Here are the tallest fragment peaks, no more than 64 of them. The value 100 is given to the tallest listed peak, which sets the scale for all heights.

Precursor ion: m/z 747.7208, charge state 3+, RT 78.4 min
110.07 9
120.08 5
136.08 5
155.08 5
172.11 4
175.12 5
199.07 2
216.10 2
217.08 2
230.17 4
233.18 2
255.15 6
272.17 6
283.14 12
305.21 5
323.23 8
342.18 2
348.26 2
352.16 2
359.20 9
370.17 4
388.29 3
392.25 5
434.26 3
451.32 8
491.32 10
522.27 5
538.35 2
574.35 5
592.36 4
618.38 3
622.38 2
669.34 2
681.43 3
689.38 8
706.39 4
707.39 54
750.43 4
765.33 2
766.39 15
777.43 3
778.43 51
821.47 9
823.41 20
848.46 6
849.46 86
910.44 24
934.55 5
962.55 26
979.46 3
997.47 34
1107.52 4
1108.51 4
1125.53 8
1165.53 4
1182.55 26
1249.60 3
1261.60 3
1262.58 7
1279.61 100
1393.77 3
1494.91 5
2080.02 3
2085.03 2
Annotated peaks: y12 at 1279.61, b6 at 849.46, b4 at 707.39, b5 at 778.43, y9 at 997.47, y11 at 1182.55, b7 at 962.55, y8 at 910.44, y7 at 823.41, y6 at 766.39, internal PGQ at 283.14, b2 at 491.32, a6 at 821.47, y3 at 359.20, y10 at 1125.53, b4-H2O at 689.38, y12-NH3 at 1262.58, y2 at 272.17, y2-NH3 at 255.15, whole tag at 305.21, internal PG at 155.08, b1 at 392.25, y1 at 175.12, Y immonium at 136.08, y4 at 522.27, b3-H2O at 574.35, a7 at 934.55, F immonium at 120.08, b3 at 592.36, y11-NH3 at 1165.53, y10-H2O at 1107.52, internal PGQS at 370.17, a5 at 750.43, y10-NH3 at 1108.51, y12-H2O at 1261.60, y9-H2O at 979.46, internal TD at 217.08, internal QS at 216.10, internal TD-H2O at 199.07, y3-NH3 at 342.18, y5 at 669.34
Top hit: [+304.2071]-SVTDAALPGQSSGPFYSPR (prob. 99%)
Mods: a TMTpro tag on the N-terminus; Theoretical neutral mass: 2240.1398 Da; Mass error: +0.3 ppm; Explained intensity: 88%; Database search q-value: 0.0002; Measured neutral mass: 2240.141 Da

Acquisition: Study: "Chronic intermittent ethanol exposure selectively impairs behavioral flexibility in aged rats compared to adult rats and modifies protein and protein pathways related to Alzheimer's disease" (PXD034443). In terms of species, the sample is from Rattus norvegicus. Recorded for this sample: material: hippocampus; time: young adult (8 weeks old at start); tmt mix: ethanol gavage and water gavage rats; fraction: 2. Cleavage enzyme: trypsin. Instrument | Q Exactive HF.